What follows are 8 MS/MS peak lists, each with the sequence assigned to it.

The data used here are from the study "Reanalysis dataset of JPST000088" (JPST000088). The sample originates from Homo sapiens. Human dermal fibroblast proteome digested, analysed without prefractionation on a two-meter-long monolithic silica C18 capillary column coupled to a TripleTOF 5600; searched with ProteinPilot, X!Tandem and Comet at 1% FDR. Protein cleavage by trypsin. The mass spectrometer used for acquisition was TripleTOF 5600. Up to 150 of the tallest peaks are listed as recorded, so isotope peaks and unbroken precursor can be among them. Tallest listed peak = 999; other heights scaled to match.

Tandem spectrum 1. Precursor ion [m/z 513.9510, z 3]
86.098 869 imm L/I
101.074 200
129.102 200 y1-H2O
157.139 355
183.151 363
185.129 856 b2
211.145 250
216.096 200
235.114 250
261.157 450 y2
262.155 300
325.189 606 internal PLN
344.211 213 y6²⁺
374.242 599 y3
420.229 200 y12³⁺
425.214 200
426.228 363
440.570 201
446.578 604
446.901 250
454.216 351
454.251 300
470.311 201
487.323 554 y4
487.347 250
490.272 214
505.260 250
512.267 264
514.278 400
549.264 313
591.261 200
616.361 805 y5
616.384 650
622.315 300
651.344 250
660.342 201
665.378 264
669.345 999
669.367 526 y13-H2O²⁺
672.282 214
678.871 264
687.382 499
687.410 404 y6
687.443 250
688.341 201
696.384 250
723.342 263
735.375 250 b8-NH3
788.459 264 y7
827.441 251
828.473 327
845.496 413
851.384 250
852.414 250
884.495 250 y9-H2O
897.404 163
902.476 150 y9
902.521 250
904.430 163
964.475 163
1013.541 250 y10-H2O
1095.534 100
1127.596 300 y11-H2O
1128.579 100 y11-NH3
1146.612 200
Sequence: LAPLNEGGTAELLNK 0.99

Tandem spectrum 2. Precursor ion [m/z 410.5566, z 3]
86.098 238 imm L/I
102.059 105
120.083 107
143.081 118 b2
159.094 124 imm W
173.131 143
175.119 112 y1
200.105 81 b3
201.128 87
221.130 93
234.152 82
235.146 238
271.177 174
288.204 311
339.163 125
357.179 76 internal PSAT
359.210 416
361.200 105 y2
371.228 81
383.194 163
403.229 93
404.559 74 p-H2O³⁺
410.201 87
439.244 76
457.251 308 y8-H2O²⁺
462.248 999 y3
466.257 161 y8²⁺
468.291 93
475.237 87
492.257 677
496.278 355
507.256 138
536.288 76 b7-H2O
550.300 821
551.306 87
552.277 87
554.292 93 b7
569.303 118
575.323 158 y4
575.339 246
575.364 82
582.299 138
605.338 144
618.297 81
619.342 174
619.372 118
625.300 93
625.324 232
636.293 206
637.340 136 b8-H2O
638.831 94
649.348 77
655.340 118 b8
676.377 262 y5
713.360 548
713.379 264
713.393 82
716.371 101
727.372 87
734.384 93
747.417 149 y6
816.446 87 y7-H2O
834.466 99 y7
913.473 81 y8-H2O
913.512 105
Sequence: AAGVPSATITWR 0.99

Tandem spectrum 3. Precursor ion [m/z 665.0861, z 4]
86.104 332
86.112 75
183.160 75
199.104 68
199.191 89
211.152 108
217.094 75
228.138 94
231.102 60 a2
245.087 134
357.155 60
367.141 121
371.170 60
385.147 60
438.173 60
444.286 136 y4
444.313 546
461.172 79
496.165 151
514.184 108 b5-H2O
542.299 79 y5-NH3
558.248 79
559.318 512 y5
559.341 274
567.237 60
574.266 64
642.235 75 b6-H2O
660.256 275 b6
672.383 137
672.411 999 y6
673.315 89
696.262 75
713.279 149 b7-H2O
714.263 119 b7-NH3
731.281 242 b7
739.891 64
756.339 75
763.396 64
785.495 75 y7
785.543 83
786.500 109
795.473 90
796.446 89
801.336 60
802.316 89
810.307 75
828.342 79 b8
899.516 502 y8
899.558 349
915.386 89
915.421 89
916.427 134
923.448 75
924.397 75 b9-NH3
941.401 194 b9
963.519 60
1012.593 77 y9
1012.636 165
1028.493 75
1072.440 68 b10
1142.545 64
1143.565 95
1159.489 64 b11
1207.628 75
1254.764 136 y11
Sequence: EEGSEQAPLMSEDELINIIDGVLR 0.90

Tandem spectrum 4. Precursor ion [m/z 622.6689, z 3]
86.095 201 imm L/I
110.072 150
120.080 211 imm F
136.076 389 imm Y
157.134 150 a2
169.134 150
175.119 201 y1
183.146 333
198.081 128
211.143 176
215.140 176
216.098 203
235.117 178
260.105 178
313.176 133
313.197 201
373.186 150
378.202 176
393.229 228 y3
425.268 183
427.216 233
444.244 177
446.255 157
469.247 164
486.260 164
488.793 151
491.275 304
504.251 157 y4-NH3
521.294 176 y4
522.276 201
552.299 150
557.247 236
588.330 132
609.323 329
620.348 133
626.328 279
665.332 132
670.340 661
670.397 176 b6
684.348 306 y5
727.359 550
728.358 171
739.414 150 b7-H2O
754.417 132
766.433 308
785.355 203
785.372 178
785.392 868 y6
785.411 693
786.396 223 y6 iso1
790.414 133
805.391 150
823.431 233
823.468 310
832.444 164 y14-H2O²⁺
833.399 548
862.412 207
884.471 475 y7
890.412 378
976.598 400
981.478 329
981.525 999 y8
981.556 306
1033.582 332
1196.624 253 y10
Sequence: ALQMLLSQPVTYQAFR 0.90

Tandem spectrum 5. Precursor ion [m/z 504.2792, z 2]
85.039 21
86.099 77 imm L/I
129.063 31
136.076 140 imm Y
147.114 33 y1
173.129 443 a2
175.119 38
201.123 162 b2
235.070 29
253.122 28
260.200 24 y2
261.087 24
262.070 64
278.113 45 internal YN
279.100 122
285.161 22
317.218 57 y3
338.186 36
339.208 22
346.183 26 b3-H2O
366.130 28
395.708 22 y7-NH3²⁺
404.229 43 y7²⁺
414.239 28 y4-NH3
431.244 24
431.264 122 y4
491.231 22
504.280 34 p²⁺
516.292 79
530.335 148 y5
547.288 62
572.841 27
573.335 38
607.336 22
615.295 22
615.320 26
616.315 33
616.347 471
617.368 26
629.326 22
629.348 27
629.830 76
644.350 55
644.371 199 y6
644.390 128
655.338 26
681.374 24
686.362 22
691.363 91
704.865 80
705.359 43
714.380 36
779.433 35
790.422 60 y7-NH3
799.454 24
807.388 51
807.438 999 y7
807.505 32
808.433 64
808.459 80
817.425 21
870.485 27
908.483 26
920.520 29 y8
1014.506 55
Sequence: SLYNVNGLK 0.99

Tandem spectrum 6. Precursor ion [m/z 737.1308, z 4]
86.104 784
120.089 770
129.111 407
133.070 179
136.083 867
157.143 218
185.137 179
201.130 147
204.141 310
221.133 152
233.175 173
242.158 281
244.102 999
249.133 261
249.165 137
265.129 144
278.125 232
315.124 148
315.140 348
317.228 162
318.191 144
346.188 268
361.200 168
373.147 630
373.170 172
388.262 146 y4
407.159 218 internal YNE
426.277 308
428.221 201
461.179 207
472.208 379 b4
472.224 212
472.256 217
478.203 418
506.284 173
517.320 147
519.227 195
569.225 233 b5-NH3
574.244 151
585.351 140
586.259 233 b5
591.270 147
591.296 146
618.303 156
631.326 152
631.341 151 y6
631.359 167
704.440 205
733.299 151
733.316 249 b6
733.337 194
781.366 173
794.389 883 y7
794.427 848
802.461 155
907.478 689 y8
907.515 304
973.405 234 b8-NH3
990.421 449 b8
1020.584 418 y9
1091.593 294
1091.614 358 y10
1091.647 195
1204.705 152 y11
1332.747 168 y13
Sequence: DQEVNFQEYVTFLGALALIYNEALKG 0.90

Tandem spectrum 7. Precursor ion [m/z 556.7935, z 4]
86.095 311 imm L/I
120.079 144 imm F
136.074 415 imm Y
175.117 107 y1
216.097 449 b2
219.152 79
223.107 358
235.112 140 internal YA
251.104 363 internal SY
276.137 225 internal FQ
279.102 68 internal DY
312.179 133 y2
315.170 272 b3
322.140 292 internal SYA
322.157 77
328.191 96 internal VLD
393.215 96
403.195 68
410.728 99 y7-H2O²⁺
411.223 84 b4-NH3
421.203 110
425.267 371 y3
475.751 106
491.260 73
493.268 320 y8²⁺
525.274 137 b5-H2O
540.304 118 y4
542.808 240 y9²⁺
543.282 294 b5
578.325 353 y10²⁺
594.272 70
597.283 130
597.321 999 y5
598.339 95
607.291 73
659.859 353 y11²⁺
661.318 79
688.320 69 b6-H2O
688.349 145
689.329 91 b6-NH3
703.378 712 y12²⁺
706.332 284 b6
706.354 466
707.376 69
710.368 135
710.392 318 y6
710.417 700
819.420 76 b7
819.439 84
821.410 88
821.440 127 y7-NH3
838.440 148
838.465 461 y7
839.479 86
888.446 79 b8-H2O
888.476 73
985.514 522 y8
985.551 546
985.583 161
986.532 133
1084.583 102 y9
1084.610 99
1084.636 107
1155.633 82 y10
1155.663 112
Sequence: SQVLDYLSYAVFQLGDLHR 0.99

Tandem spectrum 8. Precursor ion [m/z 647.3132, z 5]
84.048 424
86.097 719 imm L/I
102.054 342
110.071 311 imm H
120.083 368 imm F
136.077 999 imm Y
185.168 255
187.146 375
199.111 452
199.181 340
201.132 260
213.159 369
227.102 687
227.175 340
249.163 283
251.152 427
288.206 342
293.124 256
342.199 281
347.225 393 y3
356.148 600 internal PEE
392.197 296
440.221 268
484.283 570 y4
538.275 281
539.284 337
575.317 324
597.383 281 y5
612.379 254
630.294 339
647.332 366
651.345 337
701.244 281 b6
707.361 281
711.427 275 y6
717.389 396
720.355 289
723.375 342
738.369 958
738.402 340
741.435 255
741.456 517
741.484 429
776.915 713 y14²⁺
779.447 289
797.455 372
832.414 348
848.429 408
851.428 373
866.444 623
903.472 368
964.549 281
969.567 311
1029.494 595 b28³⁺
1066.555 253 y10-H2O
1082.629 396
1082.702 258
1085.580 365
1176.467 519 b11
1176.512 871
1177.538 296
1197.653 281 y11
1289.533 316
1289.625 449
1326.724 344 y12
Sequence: MGEDMHTIGFGIYEVPEELSGQTNIHLSK 0.90